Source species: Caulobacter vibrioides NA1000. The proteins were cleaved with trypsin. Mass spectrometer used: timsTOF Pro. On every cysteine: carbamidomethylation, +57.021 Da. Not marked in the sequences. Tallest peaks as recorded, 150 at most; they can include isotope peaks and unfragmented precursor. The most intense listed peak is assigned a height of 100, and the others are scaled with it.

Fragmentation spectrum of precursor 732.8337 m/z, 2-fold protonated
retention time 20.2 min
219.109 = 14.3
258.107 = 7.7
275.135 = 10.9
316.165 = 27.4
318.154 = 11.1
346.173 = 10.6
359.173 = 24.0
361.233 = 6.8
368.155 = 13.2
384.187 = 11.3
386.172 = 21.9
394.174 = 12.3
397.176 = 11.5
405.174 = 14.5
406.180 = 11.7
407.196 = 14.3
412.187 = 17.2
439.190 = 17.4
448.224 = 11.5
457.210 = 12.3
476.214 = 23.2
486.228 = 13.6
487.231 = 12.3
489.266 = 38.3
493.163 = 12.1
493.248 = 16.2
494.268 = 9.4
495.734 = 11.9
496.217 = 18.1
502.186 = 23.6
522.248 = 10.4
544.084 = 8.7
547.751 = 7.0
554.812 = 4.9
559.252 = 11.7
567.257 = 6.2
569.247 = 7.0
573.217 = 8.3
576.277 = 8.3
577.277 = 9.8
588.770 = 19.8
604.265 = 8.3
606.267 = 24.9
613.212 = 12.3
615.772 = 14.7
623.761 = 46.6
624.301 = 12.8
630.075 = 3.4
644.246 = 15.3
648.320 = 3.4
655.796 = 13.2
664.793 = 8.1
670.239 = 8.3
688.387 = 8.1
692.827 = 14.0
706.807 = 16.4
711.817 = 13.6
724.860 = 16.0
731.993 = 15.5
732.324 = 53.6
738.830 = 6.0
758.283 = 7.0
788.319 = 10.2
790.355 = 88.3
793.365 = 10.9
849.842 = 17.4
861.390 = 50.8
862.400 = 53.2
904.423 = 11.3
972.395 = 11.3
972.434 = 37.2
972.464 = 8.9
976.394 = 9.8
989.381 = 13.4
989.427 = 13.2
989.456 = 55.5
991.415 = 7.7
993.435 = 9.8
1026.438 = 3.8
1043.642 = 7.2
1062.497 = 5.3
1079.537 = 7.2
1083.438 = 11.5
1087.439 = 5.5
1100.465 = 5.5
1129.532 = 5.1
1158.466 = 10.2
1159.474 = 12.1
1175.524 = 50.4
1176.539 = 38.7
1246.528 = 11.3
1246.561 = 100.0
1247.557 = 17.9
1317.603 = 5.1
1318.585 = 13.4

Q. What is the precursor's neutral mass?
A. From (m/z − 1.00728) × 2 we get 1463.653 Da.

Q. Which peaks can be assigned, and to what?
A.
y5	489.266
y8	790.355
y10	989.456
y12	1175.524
y13	1246.561
y14	1317.603
b2	219.109
b4	405.174
b5	476.214
b6	604.265
b9	861.390
b10	976.394
y10-NH3	972.434
y10-H2O^2	486.228
b11-H2O	1087.439
b12-H2O	1158.466
b12-NH3	1159.474
a6	576.277
AAN(deam) internal	258.107
b9 iso1	862.400
y13 iso1	1247.557

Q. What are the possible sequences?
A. FAAN(deam)AQAGEDEAAAK
Match confidence: confident